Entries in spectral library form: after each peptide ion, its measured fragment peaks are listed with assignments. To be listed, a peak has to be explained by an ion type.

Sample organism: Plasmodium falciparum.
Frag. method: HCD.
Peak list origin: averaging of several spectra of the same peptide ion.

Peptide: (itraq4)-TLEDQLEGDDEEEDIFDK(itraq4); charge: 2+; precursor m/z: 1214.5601
145.1086: I = 2276 [whole tag]; 218.1618: I = 1606 [a1]; 244.0938: I = 401 [internal DQ]; 245.0774: I = 557 [internal ED]; 246.1568: I = 2156 [b1]; 291.2154: I = 9999 [y1]
359.2419: I = 1251 [b2]; 406.2431: I = 2093 [y2]; 460.2911: I = 623 [a3]; 488.2852: I = 2685 [b3]; 553.3124: I = 3579 [y3]; 585.3016: I = 403 [b4-H2O]
603.3125: I = 6908 [b4]; 666.3973: I = 2566 [y4]; 703.3756: I = 851 [a5]; 731.3713: I = 4604 [b5]; 781.4242: I = 1034 [y5]; 816.4604: I = 336 [a6]
844.4565: I = 1765 [b6]; 910.4672: I = 649 [y6]; 973.4938: I = 1182 [b7]; 1039.5088: I = 364 [y7]; 1168.5536: I = 602 [y8]; 1169.5531: I = 722 [y8 isotope]
1283.5770: I = 610 [y9]; 1455.6248: I = 560 [y11]
Probability correct: 99%

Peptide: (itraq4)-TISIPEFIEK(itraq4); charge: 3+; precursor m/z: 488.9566
102.0555: I = 528 [E immonium]; 145.1086: I = 1833 [whole tag]; 199.1088: I = 2030 [internal PE-CO]; 201.1245: I = 446 [internal IS]; 218.1623: I = 662 [a1]; 227.1040: I = 2910 [internal PE]
246.1581: I = 2098 [b1]; 291.2165: I = 9999 [y1]; 359.2433: I = 2163 [b2]; 374.1730: I = 585 [internal PEF]; 402.2495: I = 4123 [y2-H2O]; 420.2601: I = 7836 [y2]
428.2652: I = 7353 [b3-H2O]; 446.2760: I = 4943 [b3]; 531.3680: I = 862 [a4]; 533.3449: I = 3276 [y3]; 541.3501: I = 5966 [b4-H2O]; 559.3608: I = 2895 [b4]
680.4145: I = 1870 [y4]; 785.4576: I = 783 [b6]; 791.4469: I = 497 [y5-H2O]; 809.4579: I = 497 [y5]
Probability correct: 99%

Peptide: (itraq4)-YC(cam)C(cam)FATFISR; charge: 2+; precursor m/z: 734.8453
136.0750: I = 5053 [Y immonium]; 145.1082: I = 7205 [whole tag]; 158.0918: I = 2805 [y1-NH3]; 201.1228: I = 2964 [internal IS]; 262.1498: I = 2598 [y2]; 375.2345: I = 3966 [y3]
522.3030: I = 5962 [y4]; 600.2384: I = 3901 [a3]; 623.3492: I = 8801 [y5]; 628.2339: I = 4841 [b3]; 694.3865: I = 9999 [y6]; 725.8371: I = 2596 [precursor-H2O++]
726.3405: I = 2791 [precursor-H2O++ isotope]; 747.3022: I = 3537 [a4]; 775.3016: I = 3719 [b4]; 841.4549: I = 8279 [y7]; 846.3370: I = 5437 [b5]; 929.3784: I = 4926 [b6-H2O]
1001.4873: I = 5170 [y8]; 1161.5155: I = 3214 [y9]
Probability correct: 99%